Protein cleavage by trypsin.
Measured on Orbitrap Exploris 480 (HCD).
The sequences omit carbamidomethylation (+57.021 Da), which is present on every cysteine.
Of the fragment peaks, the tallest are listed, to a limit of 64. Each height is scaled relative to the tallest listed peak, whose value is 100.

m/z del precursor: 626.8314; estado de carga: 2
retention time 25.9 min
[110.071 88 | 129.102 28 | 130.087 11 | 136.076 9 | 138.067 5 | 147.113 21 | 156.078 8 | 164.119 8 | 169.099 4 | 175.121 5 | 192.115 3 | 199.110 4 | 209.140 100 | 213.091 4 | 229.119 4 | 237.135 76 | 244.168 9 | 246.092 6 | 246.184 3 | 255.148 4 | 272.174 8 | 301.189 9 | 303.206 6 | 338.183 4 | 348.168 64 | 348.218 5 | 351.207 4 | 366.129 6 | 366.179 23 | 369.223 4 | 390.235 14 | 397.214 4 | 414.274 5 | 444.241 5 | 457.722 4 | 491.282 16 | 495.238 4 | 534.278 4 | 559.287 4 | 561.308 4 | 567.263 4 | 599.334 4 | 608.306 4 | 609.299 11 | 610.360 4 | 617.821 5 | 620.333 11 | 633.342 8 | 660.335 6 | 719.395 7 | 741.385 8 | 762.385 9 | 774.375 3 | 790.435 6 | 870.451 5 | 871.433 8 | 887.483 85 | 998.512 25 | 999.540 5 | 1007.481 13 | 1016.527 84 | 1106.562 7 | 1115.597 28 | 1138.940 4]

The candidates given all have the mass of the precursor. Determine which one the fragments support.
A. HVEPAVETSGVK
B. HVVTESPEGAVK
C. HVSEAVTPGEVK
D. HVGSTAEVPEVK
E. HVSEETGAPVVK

The answer is A. How many b and y ions match? 18 for A, 7 for B, 7 for C, 7 for D and 7 for E.

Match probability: 99%
Matched peaks: [(110.07, "H immonium"), (129.10, "y1-H2O"), (130.09, "y1-NH3"), (147.11, "y1"), (169.10, "int(PA)"), (209.14, "a2"), (229.12, "int(VE)"), (237.14, "b2"), (246.18, "y2"), (303.21, "y3"), (338.18, "a3"), (348.17, "b3-H2O"), (366.18, "b3"), (390.24, "y4"), (444.24, "y9^2"), (491.28, "y5"), (495.24, "b10-H2O^2"), (617.82, "parent-H2O^2"), (620.33, "y6"), (633.34, "b6"), (719.40, "y7"), (762.39, "b7"), (790.44, "y8"), (870.45, "y9-NH3"), (887.48, "y9"), (998.51, "y10-H2O"), (1007.48, "b10"), (1016.53, "y10"), (1106.56, "b11"), (1115.60, "y11")]